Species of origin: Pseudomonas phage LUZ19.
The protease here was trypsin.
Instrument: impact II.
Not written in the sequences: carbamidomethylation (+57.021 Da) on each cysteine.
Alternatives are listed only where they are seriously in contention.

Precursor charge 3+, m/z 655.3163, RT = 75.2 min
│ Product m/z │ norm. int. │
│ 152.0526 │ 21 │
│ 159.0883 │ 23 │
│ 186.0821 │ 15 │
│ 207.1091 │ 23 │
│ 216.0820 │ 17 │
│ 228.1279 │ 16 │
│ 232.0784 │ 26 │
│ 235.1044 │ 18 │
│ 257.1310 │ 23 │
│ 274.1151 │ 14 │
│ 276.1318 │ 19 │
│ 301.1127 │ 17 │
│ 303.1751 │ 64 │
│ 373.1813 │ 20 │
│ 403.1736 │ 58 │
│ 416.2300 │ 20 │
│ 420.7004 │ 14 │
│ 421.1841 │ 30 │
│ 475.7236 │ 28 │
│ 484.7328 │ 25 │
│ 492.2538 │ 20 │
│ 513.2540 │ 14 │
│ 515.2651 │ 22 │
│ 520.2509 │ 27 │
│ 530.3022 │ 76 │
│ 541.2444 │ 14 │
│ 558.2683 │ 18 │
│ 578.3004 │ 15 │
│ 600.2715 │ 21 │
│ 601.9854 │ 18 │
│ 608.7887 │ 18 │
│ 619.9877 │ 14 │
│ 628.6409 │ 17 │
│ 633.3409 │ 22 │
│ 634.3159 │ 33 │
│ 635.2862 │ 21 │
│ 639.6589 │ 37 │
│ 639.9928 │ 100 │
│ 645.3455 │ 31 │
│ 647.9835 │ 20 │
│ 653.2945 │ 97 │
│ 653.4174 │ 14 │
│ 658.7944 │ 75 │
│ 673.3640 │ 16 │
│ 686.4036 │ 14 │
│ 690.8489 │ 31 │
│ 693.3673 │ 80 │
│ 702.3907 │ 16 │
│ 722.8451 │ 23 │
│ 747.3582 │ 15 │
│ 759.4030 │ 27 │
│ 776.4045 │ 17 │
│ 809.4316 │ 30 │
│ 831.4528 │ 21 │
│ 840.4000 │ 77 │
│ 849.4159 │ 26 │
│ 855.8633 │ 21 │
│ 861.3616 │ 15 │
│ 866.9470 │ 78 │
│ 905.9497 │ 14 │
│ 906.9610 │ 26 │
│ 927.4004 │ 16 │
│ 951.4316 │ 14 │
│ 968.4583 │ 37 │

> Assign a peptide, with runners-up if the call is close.
FSWVLDTFQM[+15.9949]YNIGAR
Confidence: 99%

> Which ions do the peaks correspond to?
a2 (207.1091); b2 (235.1044); y3 (303.1751); b3-H2O (403.1736); y7^2+ (420.7004); b3 (421.1841); y8^2+ (484.7328); b4 (520.2509); y5 (530.3022); y9^2+ (558.2683); y10-NH3^2+ (600.2715); y10^2+ (608.7887); b5 (633.3409); y12-CH4SO^2+ (690.8489); y6 (693.3673); y12^2+ (722.8451); y7-CH4SO (776.4045); y7 (840.4000); b7 (849.4159); y8-NH3 (951.4316); y8 (968.4583)

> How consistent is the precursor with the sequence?
The theoretical m/z is 655.3172, which gives an error of -1.4 ppm.